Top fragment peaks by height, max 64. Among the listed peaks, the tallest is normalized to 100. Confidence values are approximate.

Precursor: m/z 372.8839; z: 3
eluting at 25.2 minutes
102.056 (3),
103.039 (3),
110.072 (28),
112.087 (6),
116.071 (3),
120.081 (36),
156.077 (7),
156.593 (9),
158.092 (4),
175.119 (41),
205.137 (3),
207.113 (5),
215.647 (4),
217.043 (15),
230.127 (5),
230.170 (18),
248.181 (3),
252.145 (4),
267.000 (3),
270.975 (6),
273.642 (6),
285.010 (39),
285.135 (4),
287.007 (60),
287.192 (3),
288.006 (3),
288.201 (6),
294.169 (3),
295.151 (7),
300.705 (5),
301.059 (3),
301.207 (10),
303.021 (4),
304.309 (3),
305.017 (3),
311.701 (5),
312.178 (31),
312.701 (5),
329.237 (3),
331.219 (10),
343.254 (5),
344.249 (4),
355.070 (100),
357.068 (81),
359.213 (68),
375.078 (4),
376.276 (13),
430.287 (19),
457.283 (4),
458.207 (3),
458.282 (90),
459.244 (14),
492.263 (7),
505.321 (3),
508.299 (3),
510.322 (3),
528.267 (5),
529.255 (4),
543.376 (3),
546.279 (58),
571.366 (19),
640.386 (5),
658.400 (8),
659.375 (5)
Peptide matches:
* (+229.16)-EVLSFHR, 0.99
Mods: a TMT 6/10/11-plex tag on the N-terminus; Chemical formula: C48[13C]4H82N13[15N]O13; Precursor error: +0.7 ppm; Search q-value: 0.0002; Taxon: Rattus norvegicus; Measured neutral mass: 1115.630 Da
Labelled peaks:
102.056 (3) immonium E,
103.039 (3) ?,
110.072 (28) immonium H,
112.087 (6) immonium R-NH3,
116.071 (3) ?,
120.081 (36) immonium F,
156.077 (7) ?,
156.593 (9) y2^2+,
158.092 (4) y1-NH3,
175.119 (41) y1,
205.137 (3) ?,
207.113 (5) ?,
215.647 (4) ?,
217.043 (15) ?,
230.127 (5) y3^2+,
230.170 (18) tag ion,
248.181 (3) ?,
252.145 (4) ?,
267.000 (3) ?,
270.975 (6) ?,
273.642 (6) y4^2+,
285.010 (39) ?,
285.135 (4) int. FH,
287.007 (60) ?,
287.192 (3) ?,
288.006 (3) ?,
288.201 (6) ?,
294.169 (3) y2-H2O,
295.151 (7) y2-NH3,
300.705 (5) ?,
301.059 (3) ?,
301.207 (10) ?,
303.021 (4) ?,
304.309 (3) ?,
305.017 (3) ?,
311.701 (5) ?,
312.178 (31) y2,
312.701 (5) ?,
329.237 (3) ?,
331.219 (10) a1,
343.254 (5) ?,
344.249 (4) ?,
355.070 (100) ?,
357.068 (81) ?,
359.213 (68) b1,
375.078 (4) ?,
376.276 (13) ?,
430.287 (19) a2,
457.283 (4) ?,
458.207 (3) ?,
458.282 (90) b2,
459.244 (14) y3,
492.263 (7) ?,
505.321 (3) ?,
508.299 (3) ?,
510.322 (3) ?,
528.267 (5) y4-H2O,
529.255 (4) y4-NH3,
543.376 (3) a3,
546.279 (58) y4,
571.366 (19) b3,
640.386 (5) b4-H2O,
658.400 (8) b4,
659.375 (5) ?

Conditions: organism=Rattus norvegicus. Conditions of this sample: material: adenohypophysis; multiplexed conditions: negative control and GnRH (gonadorelin) treated. Digestion enzyme: trypsin. Instrument = Q Exactive HF; fragmentation = HCD.